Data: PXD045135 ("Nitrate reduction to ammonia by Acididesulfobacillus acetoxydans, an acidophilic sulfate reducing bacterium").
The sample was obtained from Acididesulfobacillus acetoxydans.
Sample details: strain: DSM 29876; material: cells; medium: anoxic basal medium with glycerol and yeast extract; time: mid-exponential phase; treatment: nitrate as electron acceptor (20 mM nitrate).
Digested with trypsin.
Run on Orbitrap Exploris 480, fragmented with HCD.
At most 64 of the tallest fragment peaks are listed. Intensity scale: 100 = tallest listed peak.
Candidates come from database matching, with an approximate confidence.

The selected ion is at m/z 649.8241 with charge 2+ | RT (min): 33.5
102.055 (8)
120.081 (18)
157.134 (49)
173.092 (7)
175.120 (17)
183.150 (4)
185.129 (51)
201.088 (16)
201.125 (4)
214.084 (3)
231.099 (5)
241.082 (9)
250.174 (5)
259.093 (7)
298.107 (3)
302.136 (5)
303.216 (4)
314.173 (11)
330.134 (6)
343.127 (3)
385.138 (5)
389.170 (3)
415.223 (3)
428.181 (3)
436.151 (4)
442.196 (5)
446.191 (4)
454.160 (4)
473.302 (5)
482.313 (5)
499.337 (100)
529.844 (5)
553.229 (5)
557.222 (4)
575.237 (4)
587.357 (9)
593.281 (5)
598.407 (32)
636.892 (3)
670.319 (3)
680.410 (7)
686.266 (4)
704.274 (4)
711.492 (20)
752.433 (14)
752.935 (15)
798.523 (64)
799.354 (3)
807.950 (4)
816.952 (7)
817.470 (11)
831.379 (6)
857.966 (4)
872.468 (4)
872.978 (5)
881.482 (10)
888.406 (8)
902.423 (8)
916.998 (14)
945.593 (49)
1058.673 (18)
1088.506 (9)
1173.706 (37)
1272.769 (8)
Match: LPWANTMYFR (very likely, 90%)
Formula: C62H87N15O14S; Theoretical neutral mass: 1297.6278 Da; Precursor mass error: +4.5 ppm; Share of listed intensity explained: 8%; Bond coverage: 5 of 9; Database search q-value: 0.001; Protein's organism: Acididesulfobacillus acetoxydans; Observed mass: 1297.634 Da; Stretches of unproven order: N5-F9
Marked peaks: immonium F at 120.081, y1 at 175.120, a2 at 183.150, y9²⁺ at 593.281, y6 at 831.379, y7 at 902.423, y8 at 1088.506
Likely co-fragmented peptide: IAEEGSSVDLFSLVPVKR (3+, m/z 649.36): b2 at 185.129, y2 at 303.216, b3 at 314.173, y4 at 499.337, y5 at 598.407, y6 at 711.492, y7 at 798.523, y8 at 945.593, y9 at 1058.673, y10 at 1173.706, y11 at 1272.769